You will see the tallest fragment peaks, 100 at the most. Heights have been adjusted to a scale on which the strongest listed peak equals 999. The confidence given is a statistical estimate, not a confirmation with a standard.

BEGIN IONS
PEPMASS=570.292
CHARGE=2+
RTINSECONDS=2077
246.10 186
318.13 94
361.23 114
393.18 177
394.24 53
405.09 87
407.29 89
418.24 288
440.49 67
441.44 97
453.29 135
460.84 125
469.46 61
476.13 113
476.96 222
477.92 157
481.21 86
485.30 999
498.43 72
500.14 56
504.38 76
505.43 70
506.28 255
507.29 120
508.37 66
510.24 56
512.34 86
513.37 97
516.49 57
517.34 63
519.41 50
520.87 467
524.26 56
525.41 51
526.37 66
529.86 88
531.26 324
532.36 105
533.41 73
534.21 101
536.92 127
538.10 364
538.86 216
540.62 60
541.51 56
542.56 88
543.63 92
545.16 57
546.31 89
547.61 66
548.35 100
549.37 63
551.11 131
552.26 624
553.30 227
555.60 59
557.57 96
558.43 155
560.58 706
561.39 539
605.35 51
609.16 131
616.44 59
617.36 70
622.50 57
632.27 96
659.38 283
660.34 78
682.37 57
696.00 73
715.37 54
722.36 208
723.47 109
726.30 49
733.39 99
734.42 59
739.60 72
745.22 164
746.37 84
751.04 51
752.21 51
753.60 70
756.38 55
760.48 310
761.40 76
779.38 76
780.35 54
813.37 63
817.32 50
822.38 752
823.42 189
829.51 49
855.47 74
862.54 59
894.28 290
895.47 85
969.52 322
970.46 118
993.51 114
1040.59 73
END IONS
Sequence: VAM[Oxidation]YQLGDVK
Probability correct: 99%
Formula: C50H82N12O16S
Share of listed intensity explained: 38%
Bond coverage: 9 of 9
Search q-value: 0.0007
Neutral mass: 1138.569 Da
Order taken from the database: none
Assigned peaks:
* 485.30 = y(8)^2
* 822.38 = y(7)
* 520.87 = y(9)^2
* 531.26 = y(5)
* 969.52 = y(8)
* 894.28 = b(8)
* 418.24 = y(4)
* 659.38 = y(6)
* 722.36 = b(6)
* 823.42 = y(7) iso1
* 246.10 = y(2)
* 609.16 = b(5)
* 970.46 = y(8) iso1
* 361.23 = y(3)
* 993.51 = b(9)
* 723.47 = b(6) iso1
* 532.36 = y(5) iso1
* 318.13 = b(3)
* 481.21 = b(4)
* 895.47 = b(8) iso1
* 660.34 = y(6) iso1
* 779.38 = b(7)

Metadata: Digested with trypsin. Mass spectrometer LTQ Orbitrap Velos, fragmentation CID. Low-resolution MS/MS; allow 0.5 m/z on fragment masses.